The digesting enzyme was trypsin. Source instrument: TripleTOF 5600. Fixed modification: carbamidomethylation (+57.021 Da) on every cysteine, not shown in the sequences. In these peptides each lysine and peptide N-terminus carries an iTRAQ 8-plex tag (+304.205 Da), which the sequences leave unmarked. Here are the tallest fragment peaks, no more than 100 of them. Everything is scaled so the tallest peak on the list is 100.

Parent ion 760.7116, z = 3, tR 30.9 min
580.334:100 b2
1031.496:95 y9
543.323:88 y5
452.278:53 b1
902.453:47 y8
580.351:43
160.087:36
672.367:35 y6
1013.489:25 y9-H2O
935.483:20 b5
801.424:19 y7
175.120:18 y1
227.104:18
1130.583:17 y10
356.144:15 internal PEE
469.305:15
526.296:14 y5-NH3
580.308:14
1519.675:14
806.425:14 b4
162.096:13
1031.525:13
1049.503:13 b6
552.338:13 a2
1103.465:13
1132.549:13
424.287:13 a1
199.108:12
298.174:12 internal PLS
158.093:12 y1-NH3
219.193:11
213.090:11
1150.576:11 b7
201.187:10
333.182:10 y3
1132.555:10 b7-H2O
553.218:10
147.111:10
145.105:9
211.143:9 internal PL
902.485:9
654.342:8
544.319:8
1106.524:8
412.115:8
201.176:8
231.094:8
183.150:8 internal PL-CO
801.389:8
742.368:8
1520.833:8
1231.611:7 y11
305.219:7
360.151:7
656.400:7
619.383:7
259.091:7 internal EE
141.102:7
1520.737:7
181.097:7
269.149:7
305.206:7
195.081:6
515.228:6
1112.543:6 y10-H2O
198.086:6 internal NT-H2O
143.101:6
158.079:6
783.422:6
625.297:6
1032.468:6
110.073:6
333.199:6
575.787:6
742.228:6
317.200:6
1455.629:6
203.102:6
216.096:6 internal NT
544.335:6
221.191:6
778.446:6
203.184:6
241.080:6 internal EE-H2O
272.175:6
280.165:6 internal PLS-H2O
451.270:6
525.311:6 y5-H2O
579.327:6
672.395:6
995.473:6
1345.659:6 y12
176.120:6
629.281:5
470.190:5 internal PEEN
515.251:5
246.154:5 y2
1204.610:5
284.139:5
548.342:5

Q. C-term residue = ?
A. Arginine, symbol R.

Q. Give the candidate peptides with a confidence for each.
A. FQPEENTVETEEPLSAR (0.99)